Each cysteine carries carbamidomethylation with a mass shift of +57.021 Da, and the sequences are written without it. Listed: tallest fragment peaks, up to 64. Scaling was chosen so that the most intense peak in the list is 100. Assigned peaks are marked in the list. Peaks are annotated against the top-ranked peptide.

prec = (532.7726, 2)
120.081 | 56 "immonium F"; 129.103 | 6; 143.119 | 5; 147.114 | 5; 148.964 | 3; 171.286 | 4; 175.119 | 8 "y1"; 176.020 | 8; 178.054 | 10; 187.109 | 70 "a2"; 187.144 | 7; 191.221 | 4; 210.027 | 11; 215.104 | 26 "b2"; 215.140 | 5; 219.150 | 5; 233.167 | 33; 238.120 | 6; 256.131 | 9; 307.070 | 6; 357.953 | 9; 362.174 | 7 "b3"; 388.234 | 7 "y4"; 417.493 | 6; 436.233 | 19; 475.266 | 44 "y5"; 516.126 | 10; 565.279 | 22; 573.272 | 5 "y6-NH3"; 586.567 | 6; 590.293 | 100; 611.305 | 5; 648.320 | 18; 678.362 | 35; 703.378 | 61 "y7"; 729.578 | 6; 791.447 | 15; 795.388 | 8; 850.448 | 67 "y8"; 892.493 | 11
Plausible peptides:
1) DVFIDSGGVR (very high, 99%)
Modified residues: none
Molecular formula: C46H73N13O16
Precursor error: +0.8 ppm
Bond coverage: 5 of 9
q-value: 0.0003
Taxon: Homo sapiens
Stretches of unproven order: D1-V2, I4-D5, G7-V9

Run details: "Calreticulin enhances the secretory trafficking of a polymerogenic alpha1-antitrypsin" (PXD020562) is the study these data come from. Organism(s): Homo sapiens. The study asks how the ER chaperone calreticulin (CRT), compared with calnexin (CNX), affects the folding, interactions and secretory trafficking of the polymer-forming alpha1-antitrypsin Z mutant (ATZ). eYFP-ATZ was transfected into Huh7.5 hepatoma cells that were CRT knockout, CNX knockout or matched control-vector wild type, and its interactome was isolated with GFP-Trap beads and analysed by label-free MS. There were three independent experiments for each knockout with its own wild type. Recorded for this sample: strain: Huh7.5; material: hepatoma cells; treatment: transfected with eYFP-ATZ; extract: GFP-Trap pull-down of eYFP-ATZ. Protease: trypsin. Fragmented by HCD.